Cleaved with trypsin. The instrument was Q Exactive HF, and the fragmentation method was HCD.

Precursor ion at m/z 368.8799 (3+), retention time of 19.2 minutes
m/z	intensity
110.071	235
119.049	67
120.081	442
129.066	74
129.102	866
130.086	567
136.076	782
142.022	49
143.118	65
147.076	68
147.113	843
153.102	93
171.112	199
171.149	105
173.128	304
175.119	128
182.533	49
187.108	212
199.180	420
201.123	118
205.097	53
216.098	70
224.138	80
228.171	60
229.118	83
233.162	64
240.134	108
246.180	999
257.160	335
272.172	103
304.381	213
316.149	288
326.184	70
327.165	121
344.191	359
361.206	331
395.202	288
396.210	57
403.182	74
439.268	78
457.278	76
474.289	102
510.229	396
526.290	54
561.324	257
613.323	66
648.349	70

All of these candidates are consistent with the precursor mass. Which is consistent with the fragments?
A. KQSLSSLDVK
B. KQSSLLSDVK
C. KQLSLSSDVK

Best fit: A

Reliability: 99%
Ions assigned:
y2	246.180
y1-H2O	129.102
y1	147.113
y1-NH3	130.086
b2-H2O^2	120.081
b3	344.191
b2	257.160
y3	361.206
internal SL-CO	173.128
internal SLD	316.149
y5	561.324
b3-NH3	327.165
internal SL	201.123
b2-NH3	240.134
y4	474.289
internal LD	229.118
b4-H2O	439.268
b4	457.278
internal SSLD	403.182
internal QS	216.098
y6	648.349
b3-H2O	326.184
b6-H2O	613.323
y2-H2O	228.171
b5-H2O	526.290